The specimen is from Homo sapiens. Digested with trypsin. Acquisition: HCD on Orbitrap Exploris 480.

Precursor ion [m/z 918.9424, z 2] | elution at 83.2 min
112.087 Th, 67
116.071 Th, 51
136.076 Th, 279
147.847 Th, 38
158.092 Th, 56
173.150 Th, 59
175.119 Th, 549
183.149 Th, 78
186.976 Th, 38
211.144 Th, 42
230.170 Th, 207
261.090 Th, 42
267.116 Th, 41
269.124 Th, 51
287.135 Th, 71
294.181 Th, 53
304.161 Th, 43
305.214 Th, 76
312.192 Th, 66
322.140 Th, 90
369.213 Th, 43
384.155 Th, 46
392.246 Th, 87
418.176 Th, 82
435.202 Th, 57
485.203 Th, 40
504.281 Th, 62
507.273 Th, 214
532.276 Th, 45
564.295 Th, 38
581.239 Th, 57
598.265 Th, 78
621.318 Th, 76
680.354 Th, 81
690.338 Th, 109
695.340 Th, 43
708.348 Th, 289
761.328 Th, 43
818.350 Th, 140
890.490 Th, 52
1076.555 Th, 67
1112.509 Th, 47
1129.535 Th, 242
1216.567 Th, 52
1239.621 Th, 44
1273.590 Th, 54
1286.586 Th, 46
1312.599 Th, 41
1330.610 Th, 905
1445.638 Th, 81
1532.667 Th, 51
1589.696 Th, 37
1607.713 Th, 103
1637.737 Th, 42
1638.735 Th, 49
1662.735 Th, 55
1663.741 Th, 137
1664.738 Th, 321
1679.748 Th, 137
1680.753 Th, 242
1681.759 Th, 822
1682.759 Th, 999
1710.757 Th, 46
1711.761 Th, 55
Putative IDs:
1) (+304.21)-SDGGSPITGYYMER, 0.99
Modified residues: a TMTpro tag on the N-terminus; Molecular formula: C73[13C]7H122N18[15N]2O27S; Share of listed intensity explained: 55%; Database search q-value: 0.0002; Observed mass: 1835.870 Da; Residues the ladder does not order: P6-T8
Ion assignments:
112.087 Th, 67 <imm R-NH3>
116.071 Th, 51 <?>
136.076 Th, 279 <imm Y>
147.847 Th, 38 <?>
158.092 Th, 56 <y1-NH3>
173.150 Th, 59 <?>
175.119 Th, 549 <y1>
183.149 Th, 78 <PI-CO internal>
186.976 Th, 38 <?>
211.144 Th, 42 <PI internal>
230.170 Th, 207 <?>
261.090 Th, 42 <ME internal>
267.116 Th, 41 <?>
269.124 Th, 51 <?>
287.135 Th, 71 <y2-NH3>
294.181 Th, 53 <PIT-H2O internal>
304.161 Th, 43 <y2>
305.214 Th, 76 <whole tag>
312.192 Th, 66 <PIT internal>
322.140 Th, 90 <TGY internal>
369.213 Th, 43 <PITG internal>
384.155 Th, 46 <GYY internal>
392.246 Th, 87 <b1>
418.176 Th, 82 <y3-NH3>
435.202 Th, 57 <y3>
485.203 Th, 40 <TGYY internal>
504.281 Th, 62 <?>
507.273 Th, 214 <b2>
532.276 Th, 45 <PITGY internal>
564.295 Th, 38 <b3>
581.239 Th, 57 <y4-NH3>
598.265 Th, 78 <y4>
621.318 Th, 76 <b4>
680.354 Th, 81 <a5>
690.338 Th, 109 <b5-H2O>
695.340 Th, 43 <PITGYY internal>
708.348 Th, 289 <b5>
761.328 Th, 43 <y5>
818.350 Th, 140 <y6>
890.490 Th, 52 <?>
1076.555 Th, 67 <b9>
1112.509 Th, 47 <y9-NH3>
1129.535 Th, 242 <y9>
1216.567 Th, 52 <y10>
1239.621 Th, 44 <b10>
1273.590 Th, 54 <y11>
1286.586 Th, 46 <?>
1312.599 Th, 41 <y12-H2O>
1330.610 Th, 905 <y12>
1445.638 Th, 81 <y13>
1532.667 Th, 51 <?>
1589.696 Th, 37 <?>
1607.713 Th, 103 <?>
1637.737 Th, 42 <?>
1638.735 Th, 49 <?>
1662.735 Th, 55 <?>
1663.741 Th, 137 <?>
1664.738 Th, 321 <?>
1679.748 Th, 137 <?>
1680.753 Th, 242 <?>
1681.759 Th, 822 <?>
1682.759 Th, 999 <?>
1710.757 Th, 46 <?>
1711.761 Th, 55 <?>